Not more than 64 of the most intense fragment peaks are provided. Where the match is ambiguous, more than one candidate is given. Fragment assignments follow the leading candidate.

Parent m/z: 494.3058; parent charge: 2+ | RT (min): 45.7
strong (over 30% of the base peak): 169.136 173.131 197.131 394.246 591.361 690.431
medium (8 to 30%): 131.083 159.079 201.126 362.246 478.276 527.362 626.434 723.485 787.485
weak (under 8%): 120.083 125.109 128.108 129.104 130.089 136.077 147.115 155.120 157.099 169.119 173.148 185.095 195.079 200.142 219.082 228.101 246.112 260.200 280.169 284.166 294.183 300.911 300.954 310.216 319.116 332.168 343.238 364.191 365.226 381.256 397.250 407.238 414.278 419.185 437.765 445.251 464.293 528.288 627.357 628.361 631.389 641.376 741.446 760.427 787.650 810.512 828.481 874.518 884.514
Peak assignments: 147.115 [y1], 260.200 [y2], 407.238 [y3], 478.276 [y4], 591.361 [y5], 690.431 [y6], 787.485 [y7], 394.246 [y7^2+], 874.518 [y8], 437.765 [y8^2+], 201.126 [b2], 397.250 [b4], 129.104 [y1-18], 130.089 [y1-17], 343.238 [y3-64], 414.278 [y4-64], 527.362 [y5-64], 626.434 [y6-64], 723.485 [y7-64], 362.246 [y7-64^2+], 280.169 [b3-18], 173.131 [a2], 157.099 [int SP-28], 169.136 [int PV-28], 185.095 [int SP], 197.131 [int PV], 219.082 [int AM(ox)], 284.166 [int SPV], 310.216 [int PVL], 332.168 [int LAM(ox)], 381.256 [int PVLA], 445.251 [int LAM(ox)I], 528.288 [int PVLAM(ox)], 641.376 [int PVLAM(ox)I]
Match: LSPVLAM(ox)IK, 99%
Modifications: oxidation on M7
Formula: C45H82N10O12S
Backbone bonds with an ion: 8 of 8
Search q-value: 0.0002
Protein: Aldehyde-alcohol dehydrogenase (adhE, A0AAW9JXB7)
Position in protein: 352-360
Probably mixed in: SASIYVAFK/2 at m/z 493.28, with 159.079 [b2], 246.112 [b3], 294.183 [y2], 365.226 [y3], 464.293 [y4], 627.357 [y5]

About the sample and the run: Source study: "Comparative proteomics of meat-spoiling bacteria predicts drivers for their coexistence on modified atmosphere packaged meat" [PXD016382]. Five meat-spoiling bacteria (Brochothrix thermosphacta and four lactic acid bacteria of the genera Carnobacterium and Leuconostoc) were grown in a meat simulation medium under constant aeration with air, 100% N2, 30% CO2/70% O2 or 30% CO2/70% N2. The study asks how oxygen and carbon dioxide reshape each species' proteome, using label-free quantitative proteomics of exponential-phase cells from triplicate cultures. Sample details: material: bacterial cells; medium: meat simulation medium; time: exponential growth phase. Protein digestion was performed with trypsin. Fragment spectra were generated by HCD and measured on Q Exactive HF-X.